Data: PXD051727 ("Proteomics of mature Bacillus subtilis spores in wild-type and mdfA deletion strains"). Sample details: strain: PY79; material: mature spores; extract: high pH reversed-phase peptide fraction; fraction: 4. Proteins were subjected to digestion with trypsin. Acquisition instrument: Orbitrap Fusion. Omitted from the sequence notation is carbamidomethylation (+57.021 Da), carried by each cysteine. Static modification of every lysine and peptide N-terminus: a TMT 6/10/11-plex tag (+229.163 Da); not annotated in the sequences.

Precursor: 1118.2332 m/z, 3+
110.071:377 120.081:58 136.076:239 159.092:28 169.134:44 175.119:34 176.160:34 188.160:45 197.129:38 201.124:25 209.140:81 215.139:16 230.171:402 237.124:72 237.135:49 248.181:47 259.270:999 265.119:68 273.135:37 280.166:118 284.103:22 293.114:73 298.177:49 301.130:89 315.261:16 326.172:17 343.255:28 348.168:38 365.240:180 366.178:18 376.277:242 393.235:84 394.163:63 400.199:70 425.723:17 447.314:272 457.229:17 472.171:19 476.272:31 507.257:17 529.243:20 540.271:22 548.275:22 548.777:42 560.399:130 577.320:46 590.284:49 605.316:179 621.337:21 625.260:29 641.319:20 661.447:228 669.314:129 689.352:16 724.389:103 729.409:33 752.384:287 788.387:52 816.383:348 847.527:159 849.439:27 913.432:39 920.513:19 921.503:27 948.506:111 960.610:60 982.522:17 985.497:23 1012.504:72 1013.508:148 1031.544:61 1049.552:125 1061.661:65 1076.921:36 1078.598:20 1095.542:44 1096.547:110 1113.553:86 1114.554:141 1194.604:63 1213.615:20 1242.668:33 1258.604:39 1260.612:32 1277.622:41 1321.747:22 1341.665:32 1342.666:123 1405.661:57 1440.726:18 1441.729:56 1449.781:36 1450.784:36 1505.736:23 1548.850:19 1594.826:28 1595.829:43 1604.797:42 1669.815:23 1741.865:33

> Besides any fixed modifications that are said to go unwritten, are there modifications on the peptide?
Yes. What should be reported: oxidation on M2.

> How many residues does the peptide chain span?
Length: 24 residues.

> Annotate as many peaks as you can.
376.28 (y(1) +K), 447.31 (y(2) +A), 560.40 (y(3) +I), 661.45 (y(4) +T), 847.53 (y(5) +W), 960.61 (y(6) +L), 1061.66 (y(7) +T), 1449.78 (y(11)), 1548.85 (y(12) +V), 393.24 (b(1) +Y), 540.27 (b(2) +M[+15.9949]), 669.31 (b(3) +E), 816.38 (b(4) +F), 913.43 (b(5) +P), 1012.50 (b(6) +V), 1113.55 (b(7) +T), 1405.66 (b(9) +YE), 476.27 (b(2)-CH4SO), 605.32 (b(3)-CH4SO), 752.38 (b(4)-CH4SO), 849.44 (b(5)-CH4SO), 948.51 (b(6)-CH4SO), 1049.55 (b(7)-CH4SO), 1095.54 (b(7)-H2O), 1258.60 (b(8)-H2O), 1341.67 (b(9)-CH4SO), 1440.73 (b(10)-CH4SO), 365.24 (a(1)), 641.32 (a(3)), 788.39 (a(4)), 280.17 (PVT-H2O internal), 298.18 (PVT internal), 348.17 (HVE-H2O internal), 366.18 (HVE internal), 394.16 (TYE internal), 400.20 (VYH internal), 529.24 (EVYH internal), 590.28 (PVTYE internal), 689.35 (PVTYEV internal), 110.07 (H immonium), 120.08 (F immonium), 136.08 (Y immonium), 159.09 (W immonium), 230.17 (whole tag), 1450.78 (y(11) 13C)

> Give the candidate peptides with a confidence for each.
{"YM[+15.9949]EFPVTYEVYHVESGDTLWTIAK": 0.99}

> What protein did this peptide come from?
Uncharacterized protein YkzQ (ykzQ, C0H403), residues 21 to 44.